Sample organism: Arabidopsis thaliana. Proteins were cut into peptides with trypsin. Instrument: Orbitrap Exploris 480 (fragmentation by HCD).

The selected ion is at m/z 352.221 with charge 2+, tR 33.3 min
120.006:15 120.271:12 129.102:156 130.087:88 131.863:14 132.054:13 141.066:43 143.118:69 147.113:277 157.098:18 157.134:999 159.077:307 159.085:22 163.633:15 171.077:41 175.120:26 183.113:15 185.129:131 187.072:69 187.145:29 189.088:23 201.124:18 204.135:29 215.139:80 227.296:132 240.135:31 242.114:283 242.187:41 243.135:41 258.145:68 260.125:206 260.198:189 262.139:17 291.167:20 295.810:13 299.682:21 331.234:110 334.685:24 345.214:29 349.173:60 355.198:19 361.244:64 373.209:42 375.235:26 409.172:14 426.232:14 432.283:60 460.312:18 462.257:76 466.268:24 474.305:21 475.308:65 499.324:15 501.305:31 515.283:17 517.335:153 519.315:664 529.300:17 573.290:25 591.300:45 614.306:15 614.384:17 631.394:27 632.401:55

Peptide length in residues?
The peptide has 7 residues.

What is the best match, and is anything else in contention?
AISTALK
Confidence: almost certain
Competing matches: -

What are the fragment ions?
y(1) +K (147.113) | y(2) +L (260.198) | y(3) +A (331.234) | y(4) +T (432.283) | y(5) +S (519.315) | y(6) +I (632.401) | b(2) +AI (185.129) | b(4) +ST (373.209) | y(1)-H2O (129.102) | y(1)-NH3 (130.087) | y(2)-H2O (242.187) | y(5)-H2O (501.305) | y(6)-H2O (614.384) | b(4)-H2O (355.198) | b(5)-H2O (426.232) | a(2) (157.134) | a(4) (345.214) | int. ST-H2O (171.077) | int. IS-H2O (183.113) | int. ST (189.088) | int. IS (201.124) | int. STA-H2O (242.114) | int. STA (260.125)

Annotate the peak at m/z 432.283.
The identity of the m/z 432.283 peak is y(4): the last 4 residues (TALK), charge 1+.

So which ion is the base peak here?
The ion a(2) accounts for m/z 157.134: the first 2 residues (AI), charge 1+, minus CO.